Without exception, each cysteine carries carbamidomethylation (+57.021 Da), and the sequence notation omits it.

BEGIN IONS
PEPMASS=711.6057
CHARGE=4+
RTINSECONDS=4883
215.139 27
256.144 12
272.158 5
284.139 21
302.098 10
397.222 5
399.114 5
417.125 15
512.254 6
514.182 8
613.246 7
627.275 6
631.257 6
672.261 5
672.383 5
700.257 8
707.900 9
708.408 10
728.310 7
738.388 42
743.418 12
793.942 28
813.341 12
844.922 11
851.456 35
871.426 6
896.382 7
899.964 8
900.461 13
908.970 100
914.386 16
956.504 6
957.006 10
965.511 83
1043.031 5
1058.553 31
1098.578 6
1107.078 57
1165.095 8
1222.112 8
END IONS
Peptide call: TLGEDDPWLDDTAAWIERSRQLQK
Confidence in the match: firm, 99%
Molecular formula: C124H191N35O42
Calculated monoisotopic mass: 2842.3886 Da
Backbone bonds with an ion: 12 of 23
Taxon: Homo sapiens
Precursor neutral mass: 2842.394 Da
Ion assignments: b2 at 215.139 | internal PW-CO at 256.144 | b3 at 272.158 | internal PW at 284.139 | internal GED at 302.098 | internal PWL at 397.222 | internal GEDD at 417.125 | internal DPWL at 512.254 | b6-H2O at 613.246 | internal PWLDD at 627.275 | b6 at 631.257 | y10^2 at 672.383 | y11^2 at 707.900 | b7 at 728.310 | y18^3 at 738.388 | y12^2 at 743.418 | y13^2 at 793.942 | y14^2 at 851.456 | b8-H2O at 896.382 | y15-H2O^2 at 899.964 | y15-NH3^2 at 900.461 | y15^2 at 908.970 | b8 at 914.386 | y16-H2O^2 at 956.504 | y16-NH3^2 at 957.006 | y16^2 at 965.511 | y17^2 at 1058.553 | y18^2 at 1107.078 | y20^2 at 1222.112

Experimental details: Species: Homo sapiens. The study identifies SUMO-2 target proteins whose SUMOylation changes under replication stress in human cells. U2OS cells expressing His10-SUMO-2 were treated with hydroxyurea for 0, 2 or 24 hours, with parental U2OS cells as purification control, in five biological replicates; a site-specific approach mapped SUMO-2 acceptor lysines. The proteins had been digested by trypsin. The experiment used HCD for fragmentation.